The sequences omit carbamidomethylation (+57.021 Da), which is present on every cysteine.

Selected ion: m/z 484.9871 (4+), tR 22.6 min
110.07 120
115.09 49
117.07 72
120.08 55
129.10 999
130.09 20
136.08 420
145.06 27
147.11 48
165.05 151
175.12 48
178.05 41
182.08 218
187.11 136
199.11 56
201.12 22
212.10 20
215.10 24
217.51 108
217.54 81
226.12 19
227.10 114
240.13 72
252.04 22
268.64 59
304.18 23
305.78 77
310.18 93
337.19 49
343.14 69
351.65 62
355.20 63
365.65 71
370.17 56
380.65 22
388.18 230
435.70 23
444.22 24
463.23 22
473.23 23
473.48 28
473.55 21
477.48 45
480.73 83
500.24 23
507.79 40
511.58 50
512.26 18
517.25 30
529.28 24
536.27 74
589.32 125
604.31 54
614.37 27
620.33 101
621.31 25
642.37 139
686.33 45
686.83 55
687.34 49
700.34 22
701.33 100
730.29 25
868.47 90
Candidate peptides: unidentified
Precursor neutral mass: 1935.919 Da

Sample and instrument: Species sampled: Homo sapiens. The study characterises the protein composition of HDL particles isolated from plasma of non-diabetic hemodialysis patients and compares it with HDL from healthy potential kidney donors. Label-free quantification identifies HDL proteins that are more or less abundant in hemodialysis patients. Enzymatic digestion was performed using trypsin. Instrument | Q Exactive.